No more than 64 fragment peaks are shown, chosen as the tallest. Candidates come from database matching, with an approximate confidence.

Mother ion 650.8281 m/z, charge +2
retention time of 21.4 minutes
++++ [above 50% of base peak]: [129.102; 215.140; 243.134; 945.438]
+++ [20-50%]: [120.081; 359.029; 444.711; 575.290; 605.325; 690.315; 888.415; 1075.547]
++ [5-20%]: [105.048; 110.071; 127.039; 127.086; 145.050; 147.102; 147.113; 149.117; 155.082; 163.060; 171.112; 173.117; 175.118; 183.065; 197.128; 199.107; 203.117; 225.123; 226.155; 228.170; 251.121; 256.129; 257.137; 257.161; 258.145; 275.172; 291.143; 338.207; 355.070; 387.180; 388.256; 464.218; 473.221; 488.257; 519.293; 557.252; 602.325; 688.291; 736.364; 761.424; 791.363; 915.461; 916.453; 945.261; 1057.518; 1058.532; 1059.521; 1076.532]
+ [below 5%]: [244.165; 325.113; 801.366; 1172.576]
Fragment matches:
mz,ion
175.118,y1
488.257,y4
575.290,y5
690.315,y6
791.363,y7
888.415,y8
444.711,y8^2
945.438,y9
473.221,y9^2
243.134,b2
387.180,y7-18^2
464.218,y9-18^2
225.123,b2-18
338.207,b3-18
215.140,a2
127.086,internal GP-28
155.082,internal GP
171.112,internal IG
199.107,internal PT
256.129,internal GPT
Rank 1: ELIGPTDSNQAR
ID confidence: confident, 99%
Intensity explained: 46%
Protein: Nucleoside diphosphate kinase (CHLRE_12g558700v5, A8JGW5)
Precursor neutral mass: 1299.642 Da

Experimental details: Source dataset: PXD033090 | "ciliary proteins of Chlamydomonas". Biological source: Chlamydomonas reinhardtii. Recorded for this sample: strain: 21gr (CC-1690, mt+); genotype: wild type; material: cilia. Proteins were subjected to digestion with trypsin. How were the spectra acquired? On Q Exactive HF, using HCD.